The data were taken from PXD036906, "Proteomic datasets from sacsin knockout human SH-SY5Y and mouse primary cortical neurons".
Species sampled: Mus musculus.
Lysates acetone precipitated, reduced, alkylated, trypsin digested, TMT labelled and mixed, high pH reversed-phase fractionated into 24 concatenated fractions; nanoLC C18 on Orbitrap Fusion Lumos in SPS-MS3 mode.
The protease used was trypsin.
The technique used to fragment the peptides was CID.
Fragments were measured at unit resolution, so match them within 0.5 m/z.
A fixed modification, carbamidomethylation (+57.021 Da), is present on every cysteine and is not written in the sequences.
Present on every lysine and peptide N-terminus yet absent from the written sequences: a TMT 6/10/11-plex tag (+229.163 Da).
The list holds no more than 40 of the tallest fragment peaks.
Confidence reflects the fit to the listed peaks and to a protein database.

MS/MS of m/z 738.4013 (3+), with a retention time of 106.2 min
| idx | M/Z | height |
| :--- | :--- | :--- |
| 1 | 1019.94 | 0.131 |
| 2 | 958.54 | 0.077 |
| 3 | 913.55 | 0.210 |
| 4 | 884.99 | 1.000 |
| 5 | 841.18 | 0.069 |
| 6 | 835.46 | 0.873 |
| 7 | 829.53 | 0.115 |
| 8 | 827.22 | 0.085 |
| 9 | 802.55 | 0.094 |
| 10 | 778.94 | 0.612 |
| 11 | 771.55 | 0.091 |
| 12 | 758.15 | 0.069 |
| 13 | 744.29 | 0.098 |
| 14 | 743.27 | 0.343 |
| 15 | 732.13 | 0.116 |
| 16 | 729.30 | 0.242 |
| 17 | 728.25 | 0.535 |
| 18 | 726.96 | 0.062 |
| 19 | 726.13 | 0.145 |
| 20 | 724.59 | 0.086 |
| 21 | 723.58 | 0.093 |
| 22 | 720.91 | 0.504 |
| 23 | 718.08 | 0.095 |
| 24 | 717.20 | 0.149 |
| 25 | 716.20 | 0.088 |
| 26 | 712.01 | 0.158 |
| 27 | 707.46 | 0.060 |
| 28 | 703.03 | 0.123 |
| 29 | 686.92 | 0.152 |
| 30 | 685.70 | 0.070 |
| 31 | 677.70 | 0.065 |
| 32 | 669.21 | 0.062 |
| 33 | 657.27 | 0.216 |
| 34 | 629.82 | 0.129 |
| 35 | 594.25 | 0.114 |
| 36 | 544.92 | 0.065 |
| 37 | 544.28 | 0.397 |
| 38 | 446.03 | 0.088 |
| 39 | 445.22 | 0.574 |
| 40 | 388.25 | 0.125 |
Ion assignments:
y3 388.25
y4 445.22
y4 M+1 446.03
y5 544.28
b9++ 594.25
b10++ 629.82
y6 657.27
b4-H2O 669.21
b11-H2O++ 677.70
b11++ 686.92
y7 or y14++ 728.25
b12++ 743.27
b13++ 778.94
b6 or y16++ 829.53
b14++ 835.46
b15++ 884.99
b16++ 913.55
b7 958.54
b18++ 1019.94
Top candidate: VLNMAAENDANIAIVGNVR (confidence 99%)
Mods: only the fixed ones | Calculated mass: 2212.1837 Da | Bonds covered: 10 of 18 | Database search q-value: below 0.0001 | Protein: Neurexin-1 (Nrxn1, Q9CS84) | Protein positions: 1314-1332 | Neutral mass: 2212.182 Da